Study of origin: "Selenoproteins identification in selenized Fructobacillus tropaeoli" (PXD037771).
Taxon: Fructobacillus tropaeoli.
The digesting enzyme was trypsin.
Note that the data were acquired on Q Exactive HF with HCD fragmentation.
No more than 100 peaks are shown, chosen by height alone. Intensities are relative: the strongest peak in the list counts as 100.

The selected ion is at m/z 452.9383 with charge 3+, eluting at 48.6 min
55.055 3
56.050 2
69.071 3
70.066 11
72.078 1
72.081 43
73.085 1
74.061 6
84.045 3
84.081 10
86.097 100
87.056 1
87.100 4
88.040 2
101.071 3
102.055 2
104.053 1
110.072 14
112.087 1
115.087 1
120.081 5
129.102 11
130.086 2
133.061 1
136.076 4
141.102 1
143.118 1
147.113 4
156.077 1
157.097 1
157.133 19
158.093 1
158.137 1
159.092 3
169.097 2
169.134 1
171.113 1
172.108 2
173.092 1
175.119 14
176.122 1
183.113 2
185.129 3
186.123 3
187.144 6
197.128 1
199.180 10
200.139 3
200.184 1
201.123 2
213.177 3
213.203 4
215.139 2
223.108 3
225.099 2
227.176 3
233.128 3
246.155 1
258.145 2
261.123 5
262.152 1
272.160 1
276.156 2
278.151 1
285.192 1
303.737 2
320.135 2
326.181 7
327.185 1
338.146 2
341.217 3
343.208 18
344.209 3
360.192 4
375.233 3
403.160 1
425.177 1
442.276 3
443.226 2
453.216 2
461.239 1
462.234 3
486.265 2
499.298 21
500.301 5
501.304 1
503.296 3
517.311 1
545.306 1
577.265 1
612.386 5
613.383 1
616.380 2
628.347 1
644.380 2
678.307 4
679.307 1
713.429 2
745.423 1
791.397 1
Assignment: VGKPYVTLGVPAR 99%
PTMs: none
Share of listed intensity explained: 69%
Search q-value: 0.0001
Source protein: Cell shape-determining protein MreB (mreB, A0ABM9MQR5)
Protein's organism: Fructobacillus tropaeoli
Stretches of unproven order: V1-G2, P4-Y5
Annotation: 175.119 = y(1) | 246.155 = y(2) | 343.208 = y(3) | 172.108 = y(3) 2+ | 442.276 = y(4) | 499.298 = y(5) | 612.386 = y(6) | 713.429 = y(7) | 157.097 = b(2) | 285.192 = b(3) | 545.306 = b(5) | 644.380 = b(6) | 745.423 = b(7) | 158.093 = y(1)-NH3 | 326.181 = y(3)-NH3 | 183.113 = b(4)-NH3 2+ | 129.102 = a(2) | 517.311 = a(5) | 616.380 = a(6) | 141.102 = PA-CO internal | 143.118 = LG-CO internal | 169.097 = PA internal | 169.134 = VP-CO internal | 171.113 = LG internal | 186.123 = GK internal | 187.144 = TL-CO internal | 197.128 = VP internal | 201.123 = VT internal | 215.139 = TL internal | 233.128 = PY-CO internal | 261.123 = PY internal | 272.160 = TLG internal | 360.192 = PYV internal | 461.239 = PYVT internal | 70.066 = imm. P | 72.081 = imm. V | 74.061 = imm. T | 84.081 = imm. K-NH3 | 86.097 = imm. L/I | 112.087 = imm. R-NH3 | 136.076 = imm. Y | 73.085 = imm. V iso1 | 87.100 = imm. L/I iso1 | 176.122 = y(1) iso1 | 327.185 = y(3)-NH3 iso1 | 344.209 = y(3) iso1 | 500.301 = y(5) iso1 | 501.304 = y(5) iso2